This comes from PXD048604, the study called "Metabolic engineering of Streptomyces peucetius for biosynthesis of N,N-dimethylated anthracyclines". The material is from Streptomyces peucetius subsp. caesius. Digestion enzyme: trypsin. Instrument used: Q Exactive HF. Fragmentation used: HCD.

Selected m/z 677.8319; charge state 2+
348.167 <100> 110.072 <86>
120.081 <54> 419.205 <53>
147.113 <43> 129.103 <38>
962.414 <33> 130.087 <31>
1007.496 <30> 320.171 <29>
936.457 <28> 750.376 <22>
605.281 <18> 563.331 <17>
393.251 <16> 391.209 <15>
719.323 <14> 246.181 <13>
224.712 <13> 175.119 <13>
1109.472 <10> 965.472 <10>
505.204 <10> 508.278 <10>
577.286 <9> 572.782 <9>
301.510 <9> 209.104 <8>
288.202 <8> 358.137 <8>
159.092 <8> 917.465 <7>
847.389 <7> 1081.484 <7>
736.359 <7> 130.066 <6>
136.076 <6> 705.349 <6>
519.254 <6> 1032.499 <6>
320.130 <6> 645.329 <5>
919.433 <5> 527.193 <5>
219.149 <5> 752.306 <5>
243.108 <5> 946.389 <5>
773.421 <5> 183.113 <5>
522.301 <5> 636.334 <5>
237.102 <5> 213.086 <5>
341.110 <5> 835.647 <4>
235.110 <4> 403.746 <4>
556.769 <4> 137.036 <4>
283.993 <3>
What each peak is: imm H at 110.072, imm F at 120.081, y1-H2O at 129.103, y1-NH3 at 130.087, y1 at 147.113, imm W at 159.092, a2 at 183.113, internal HA at 209.104, internal NQ at 243.108, y2 at 246.181, a3 at 320.171, b3 at 348.167, internal NQD at 358.137, a4 at 391.209, y3 at 393.251, b4 at 419.205, internal NQDF at 505.204, y4 at 508.278, y9^2 at 572.782, a5 at 577.286, b5 at 605.281, y5 at 636.334, b6 at 719.323, y6 at 750.376, b7 at 847.389, y7-NH3 at 919.433, y7 at 936.457, b8 at 962.414, y8 at 1007.496, a9 at 1081.484, b9 at 1109.472
Suggested sequence: [Gln->pyro-Glu]-QVHAWNQDFVK 99%
Mods: cyclisation to pyroglutamate on the N-terminus | Elemental formula: C63H87N17O17 | Mass error: +2.0 ppm | From protein: Phospho-2-dehydro-3-deoxyheptonate aldolase (OGH68_09270, A0ABY6I3V9) | Position in protein: 186-196 | Taxon: Streptomyces peucetius | Stretches of unproven order: Q1-V2